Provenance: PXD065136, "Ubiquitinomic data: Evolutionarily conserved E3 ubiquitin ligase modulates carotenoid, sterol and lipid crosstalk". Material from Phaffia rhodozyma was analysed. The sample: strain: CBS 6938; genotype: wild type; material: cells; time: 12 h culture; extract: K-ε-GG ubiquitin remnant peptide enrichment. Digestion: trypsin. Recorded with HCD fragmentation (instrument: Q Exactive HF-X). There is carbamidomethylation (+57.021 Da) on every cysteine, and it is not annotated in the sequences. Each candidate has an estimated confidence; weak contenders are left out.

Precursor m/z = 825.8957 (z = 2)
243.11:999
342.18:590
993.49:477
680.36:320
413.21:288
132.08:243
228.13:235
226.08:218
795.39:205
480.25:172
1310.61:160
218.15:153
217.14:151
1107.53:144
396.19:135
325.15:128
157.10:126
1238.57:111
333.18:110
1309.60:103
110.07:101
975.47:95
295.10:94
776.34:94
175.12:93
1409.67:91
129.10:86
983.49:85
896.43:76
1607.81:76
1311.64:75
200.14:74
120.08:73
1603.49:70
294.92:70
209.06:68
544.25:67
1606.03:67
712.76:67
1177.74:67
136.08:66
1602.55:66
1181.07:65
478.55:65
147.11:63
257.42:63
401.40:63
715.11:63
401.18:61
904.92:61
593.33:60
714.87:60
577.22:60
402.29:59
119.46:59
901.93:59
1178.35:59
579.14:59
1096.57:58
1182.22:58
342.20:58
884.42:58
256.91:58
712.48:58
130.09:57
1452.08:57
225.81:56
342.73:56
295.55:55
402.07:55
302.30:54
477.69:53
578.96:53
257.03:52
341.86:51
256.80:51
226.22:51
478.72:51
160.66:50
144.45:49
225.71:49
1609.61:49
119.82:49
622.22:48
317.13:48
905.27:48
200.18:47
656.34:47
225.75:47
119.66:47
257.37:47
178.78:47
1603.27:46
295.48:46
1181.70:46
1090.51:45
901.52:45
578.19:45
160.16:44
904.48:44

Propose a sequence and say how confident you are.
NQVAMNPTN(deam)SIFDAK
Confidence: very strong

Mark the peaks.
147.11 -> y1; 218.15 -> y2; 333.18 -> y3; 480.25 -> y4; 593.33 -> y5; 680.36 -> y6; 795.39 -> y7; 896.43 -> y8; 993.49 -> y9; 1107.53 -> y10; 1238.57 -> y11; 1309.60 -> y12; 243.11 -> b2; 342.18 -> b3; 413.21 -> b4; 544.25 -> b5; 129.10 -> y1-H2O; 130.09 -> y1-NH3; 200.14 -> y2-H2O; 975.47 -> y9-H2O; 1090.51 -> y10-NH3; 226.08 -> b2-NH3; 325.15 -> b3-NH3; 396.19 -> b4-NH3; 228.13 -> internal QV; 317.13 -> internal AMN; 120.08 -> imm F; 1310.61 -> y12 isotope

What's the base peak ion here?
The ion b2 accounts for m/z 243.11: the first 2 residues (NQ), charge 1+.

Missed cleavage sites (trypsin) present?
No site was missed.

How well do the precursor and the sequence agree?
Calculation gives m/z 825.8932, hence an error of +3.0 ppm.